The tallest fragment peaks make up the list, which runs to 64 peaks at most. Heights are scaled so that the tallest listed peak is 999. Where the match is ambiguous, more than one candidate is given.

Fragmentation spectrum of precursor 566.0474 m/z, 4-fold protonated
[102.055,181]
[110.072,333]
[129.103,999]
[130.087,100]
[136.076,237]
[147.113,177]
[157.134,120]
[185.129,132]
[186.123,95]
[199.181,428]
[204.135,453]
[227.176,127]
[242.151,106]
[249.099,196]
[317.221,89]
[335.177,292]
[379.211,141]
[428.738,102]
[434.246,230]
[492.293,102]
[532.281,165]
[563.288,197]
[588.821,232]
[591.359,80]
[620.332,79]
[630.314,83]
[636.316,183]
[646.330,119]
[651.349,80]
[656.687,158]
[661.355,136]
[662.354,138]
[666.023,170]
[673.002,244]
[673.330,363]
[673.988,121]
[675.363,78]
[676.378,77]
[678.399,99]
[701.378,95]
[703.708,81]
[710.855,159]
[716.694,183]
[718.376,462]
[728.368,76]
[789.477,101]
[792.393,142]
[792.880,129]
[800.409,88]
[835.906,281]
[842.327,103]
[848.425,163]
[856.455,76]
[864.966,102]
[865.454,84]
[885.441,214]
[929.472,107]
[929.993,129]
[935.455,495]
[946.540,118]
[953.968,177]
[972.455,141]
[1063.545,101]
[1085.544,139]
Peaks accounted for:
| m/z | ion |
|---|---|
| 102.055 | immonium E |
| 110.072 | immonium H |
| 129.103 | y_1-H2O+ |
| 130.087 | y_1-NH3+ |
| 136.076 | immonium Y |
| 147.113 | y_1+ |
| 186.123 | y_2-H2O+ |
| 199.181 | a_2+ |
| 204.135 | y_2+ |
| 227.176 | b_2+ |
| 242.151 | int IQ |
| 335.177 | y_3+ |
| 379.211 | int IQH |
| 434.246 | y_4+ |
| 492.293 | b_4+ |
| 532.281 | y_10++ |
| 563.288 | y_5+ |
| 588.821 | y_11++ |
| 591.359 | b_5+ |
| 636.316 | y_17+++ |
| 646.330 | y_12++ |
| 662.354 | y_6+ |
| 678.399 | b_6+ |
| 710.855 | y_13++ |
| 716.694 | y_19+++ |
| 792.393 | y_14++ |
| 800.409 | b_14++ |
| 835.906 | y_15++ |
| 848.425 | y_8+ |
| 885.441 | y_16++ |
| 935.455 | y_9+ |
| 953.968 | y_17++ |
| 1063.545 | y_10+ |
| 1085.544 | b_9+ |
Call: IIQHVSYEDLKSGEVEVMGK (very strong, 99%)
Modifications: none
Molecular formula: C99H161N25O33S
Calculated monoisotopic mass: 2260.1409 Da
Matched intensity: 65%
Cleavages seen: 18 of 19
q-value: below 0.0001
Taxon: Nitratidesulfovibrio vulgaris
Neutral mass: 2260.160 Da
Order not fixed by the main ion series: G13-E14

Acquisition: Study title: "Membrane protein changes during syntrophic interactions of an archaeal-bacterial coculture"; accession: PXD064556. The study covers Nitratidesulfovibrio vulgaris str. Hildenborough and Methanococcus maripaludis S2. Experimental condition: material: whole cells; medium: CCMA medium, anaerobic, 37 °C; time: stationary phase. Protein cleavage by trypsin. The mass spectrometer used was Orbitrap Exploris 480, with HCD as the fragmentation method.